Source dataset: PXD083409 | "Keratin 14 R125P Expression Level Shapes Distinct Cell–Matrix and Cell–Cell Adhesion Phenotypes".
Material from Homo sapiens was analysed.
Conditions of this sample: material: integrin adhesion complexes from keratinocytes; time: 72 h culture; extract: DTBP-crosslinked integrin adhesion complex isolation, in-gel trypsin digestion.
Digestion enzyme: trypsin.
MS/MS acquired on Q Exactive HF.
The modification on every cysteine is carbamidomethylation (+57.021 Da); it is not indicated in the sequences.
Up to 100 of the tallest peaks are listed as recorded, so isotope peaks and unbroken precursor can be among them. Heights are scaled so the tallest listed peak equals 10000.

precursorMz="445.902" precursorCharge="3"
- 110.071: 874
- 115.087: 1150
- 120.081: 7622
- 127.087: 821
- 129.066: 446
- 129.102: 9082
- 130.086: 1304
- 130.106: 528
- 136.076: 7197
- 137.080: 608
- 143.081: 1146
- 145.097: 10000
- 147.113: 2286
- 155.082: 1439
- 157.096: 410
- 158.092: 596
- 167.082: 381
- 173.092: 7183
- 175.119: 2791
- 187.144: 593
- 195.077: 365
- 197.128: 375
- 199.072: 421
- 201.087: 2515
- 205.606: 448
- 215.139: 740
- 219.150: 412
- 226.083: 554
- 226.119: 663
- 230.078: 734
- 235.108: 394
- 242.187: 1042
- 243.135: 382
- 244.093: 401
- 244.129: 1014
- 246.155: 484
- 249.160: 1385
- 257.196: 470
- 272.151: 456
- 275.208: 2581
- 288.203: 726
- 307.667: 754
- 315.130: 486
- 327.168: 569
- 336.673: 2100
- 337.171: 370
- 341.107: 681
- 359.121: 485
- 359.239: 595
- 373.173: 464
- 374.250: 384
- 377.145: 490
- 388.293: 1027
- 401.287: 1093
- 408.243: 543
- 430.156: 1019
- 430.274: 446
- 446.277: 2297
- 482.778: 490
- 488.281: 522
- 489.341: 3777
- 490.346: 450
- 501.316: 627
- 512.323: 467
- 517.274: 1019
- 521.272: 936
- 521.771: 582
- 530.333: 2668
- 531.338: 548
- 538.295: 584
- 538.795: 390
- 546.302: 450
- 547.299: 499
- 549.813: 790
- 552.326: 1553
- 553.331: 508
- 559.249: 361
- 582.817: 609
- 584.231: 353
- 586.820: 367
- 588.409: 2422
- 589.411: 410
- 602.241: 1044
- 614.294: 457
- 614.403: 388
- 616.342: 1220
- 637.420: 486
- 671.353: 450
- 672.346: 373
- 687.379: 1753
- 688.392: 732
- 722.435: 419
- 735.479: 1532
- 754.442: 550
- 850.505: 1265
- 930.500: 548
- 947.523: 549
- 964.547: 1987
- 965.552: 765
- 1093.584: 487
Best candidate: YLEDKAQELAR
Posterior probability: 99%
Other contenders: none close
PTMs: none; Share of listed intensity explained: 16%; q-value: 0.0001; Source protein: Laminin subunit beta-1 (LAMB1, P07942); Location: 1753-1763; Precursor neutral mass: 1334.684 Da
Identified fragments: {"136.076": "imm. Y", "137.080": "imm. Y isotope", "158.092": "y1-NH3", "175.119": "y1", "246.155": "y2", "249.160": "a2", "359.239": "y3", "408.243": "y7²⁺", "488.281": "y4", "521.272": "y9-H2O²⁺", "521.771": "y9-H2O²⁺ isotope", "586.820": "y10²⁺", "616.342": "y5", "687.379": "y6", "930.500": "y8"}